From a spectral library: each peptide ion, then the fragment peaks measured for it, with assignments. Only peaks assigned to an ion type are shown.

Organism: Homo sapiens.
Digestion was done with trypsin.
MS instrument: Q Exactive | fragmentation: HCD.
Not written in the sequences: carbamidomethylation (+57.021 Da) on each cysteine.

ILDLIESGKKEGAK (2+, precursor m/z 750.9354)
pico 129.102 intens. 292 = y(1)-H2O
pico 147.112 intens. 161 = y(1)
pico 199.180 intens. 413 = a(2)
pico 227.175 intens. 277 = b(2)
pico 229.118 intens. 92 = internal-LD
pico 275.171 intens. 119 = y(3)
pico 342.202 intens. 999 = b(3)
pico 404.214 intens. 96 = y(4)
pico 427.291 intens. 204 = a(4)
pico 455.286 intens. 374 = b(4)
pico 523.794 intens. 93 = y(10)^2+
pico 532.307 intens. 130 = y(5)
pico 568.371 intens. 64 = b(5)
pico 580.337 intens. 195 = y(11)^2+
pico 637.850 intens. 414 = y(12)^2+
pico 694.391 intens. 265 = y(13)^2+
pico 717.424 intens. 177 = y(7)
pico 741.928 intens. 186 = precursor-H2O^2+
pico 804.455 intens. 468 = y(8)
pico 915.487 intens. 174 = y(9)-H2O
pico 933.498 intens. 919 = y(9)
pico 1046.581 intens. 597 = y(10)
pico 1159.668 intens. 165 = y(11)
pico 1226.694 intens. 71 = b(11)
pico 1274.693 intens. 448 = y(12)
Match probability: 99%